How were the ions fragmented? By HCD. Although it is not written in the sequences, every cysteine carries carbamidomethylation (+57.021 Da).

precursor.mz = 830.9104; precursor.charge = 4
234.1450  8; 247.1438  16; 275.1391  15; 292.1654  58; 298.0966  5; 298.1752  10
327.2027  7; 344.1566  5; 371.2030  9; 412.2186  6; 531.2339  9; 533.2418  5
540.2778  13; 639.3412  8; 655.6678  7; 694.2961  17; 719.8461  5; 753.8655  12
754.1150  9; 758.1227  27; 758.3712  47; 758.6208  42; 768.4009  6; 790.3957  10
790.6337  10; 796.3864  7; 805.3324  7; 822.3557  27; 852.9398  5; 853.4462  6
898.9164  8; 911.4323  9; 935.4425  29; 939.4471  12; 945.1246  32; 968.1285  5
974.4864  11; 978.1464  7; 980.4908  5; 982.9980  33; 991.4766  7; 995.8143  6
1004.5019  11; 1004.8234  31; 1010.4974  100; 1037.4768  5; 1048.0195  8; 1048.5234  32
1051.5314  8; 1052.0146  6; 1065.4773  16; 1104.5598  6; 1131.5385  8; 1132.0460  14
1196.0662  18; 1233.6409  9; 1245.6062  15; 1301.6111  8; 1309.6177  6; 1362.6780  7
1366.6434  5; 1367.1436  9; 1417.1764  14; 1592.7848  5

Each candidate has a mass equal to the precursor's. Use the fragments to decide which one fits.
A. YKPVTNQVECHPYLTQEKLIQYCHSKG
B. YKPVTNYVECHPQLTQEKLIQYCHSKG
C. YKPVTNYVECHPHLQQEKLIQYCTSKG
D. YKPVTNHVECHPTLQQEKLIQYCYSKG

A.

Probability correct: 99%
Interpreted peaks:
mz,ion
275.1391,b2-NH3
292.1654,b2
298.0966,internal CH
298.1752,internal PVT
344.1566,internal TNQ
371.2030,b3-H2O
412.2186,internal PVTN
540.2778,internal PVTNQ
639.3412,internal PVTNQV
655.6678,y16 3+
758.1227,y25 4+
758.3712,y25 4+ M+1
758.6208,y25 4+ M+2
796.3864,y13 2+
852.9398,y14 2+
853.4462,y14 2+ M+1
911.4323,y22 3+
945.1246,y23 3+
974.4864,y16-NH3 2+
978.1464,y24 3+
982.9980,y16 2+
1010.4974,y25 3+
1051.5314,y17 2+
1131.5385,y18 2+
1132.0460,y18 2+ M+1
1196.0662,y19 2+
1233.6409,y10
1245.6062,y20 2+
1309.6177,y21 2+
1362.6780,y11
1366.6434,y22 2+
1367.1436,y22 2+ M+1
1417.1764,y23 2+